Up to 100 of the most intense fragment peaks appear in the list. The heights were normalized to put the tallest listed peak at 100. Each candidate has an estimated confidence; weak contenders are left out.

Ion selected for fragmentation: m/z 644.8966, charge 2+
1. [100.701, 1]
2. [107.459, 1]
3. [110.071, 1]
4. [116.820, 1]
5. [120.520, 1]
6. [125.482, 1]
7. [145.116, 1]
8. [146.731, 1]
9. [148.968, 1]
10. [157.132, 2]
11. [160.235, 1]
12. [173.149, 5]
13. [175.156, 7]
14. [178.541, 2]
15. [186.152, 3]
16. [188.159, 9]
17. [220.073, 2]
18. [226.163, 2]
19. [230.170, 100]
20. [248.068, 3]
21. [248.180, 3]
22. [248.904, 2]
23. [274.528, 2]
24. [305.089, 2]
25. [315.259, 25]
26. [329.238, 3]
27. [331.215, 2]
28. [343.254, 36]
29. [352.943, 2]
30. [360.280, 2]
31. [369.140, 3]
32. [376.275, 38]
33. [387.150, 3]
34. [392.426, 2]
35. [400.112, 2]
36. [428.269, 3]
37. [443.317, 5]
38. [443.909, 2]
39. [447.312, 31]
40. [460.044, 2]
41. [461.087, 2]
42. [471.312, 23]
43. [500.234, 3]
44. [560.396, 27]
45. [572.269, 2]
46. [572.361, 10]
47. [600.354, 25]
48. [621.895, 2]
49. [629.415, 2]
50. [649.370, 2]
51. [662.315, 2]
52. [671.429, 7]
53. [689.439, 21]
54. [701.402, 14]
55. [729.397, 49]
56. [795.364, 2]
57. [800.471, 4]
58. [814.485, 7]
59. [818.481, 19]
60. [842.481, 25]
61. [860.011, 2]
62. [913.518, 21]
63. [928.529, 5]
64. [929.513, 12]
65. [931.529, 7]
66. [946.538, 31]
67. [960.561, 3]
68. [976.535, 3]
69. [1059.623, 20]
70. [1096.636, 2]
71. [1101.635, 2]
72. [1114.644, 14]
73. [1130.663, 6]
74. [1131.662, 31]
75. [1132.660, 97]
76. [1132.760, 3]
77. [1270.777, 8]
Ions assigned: whole tag 230.170; a1 315.259; b1 343.254; internal QEE-H2O 369.140; y1 376.275; internal QEE 387.150; a2 443.317; y2 447.312; b2 471.312; internal QEEL 500.234; y3 560.396; a3 572.361; b3 600.354; y4-H2O 671.429; y4 689.439; a4 701.402; b4 729.397; y5-H2O 800.471; a5 814.485; y5 818.481; b5 842.481; b6 913.518; y6-H2O 928.529; y6-NH3 929.513; y6 946.538
Call: (tmt)-LQEELAK(tmt)
Reliability: 0.70
Could also be: (tmt)-LQEEIAK(tmt) (prob. 0.30)

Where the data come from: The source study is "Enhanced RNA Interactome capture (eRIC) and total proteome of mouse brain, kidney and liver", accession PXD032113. Organism(s): Mus musculus. Proteolysis was carried out with trypsin. Run on Orbitrap Fusion Lumos.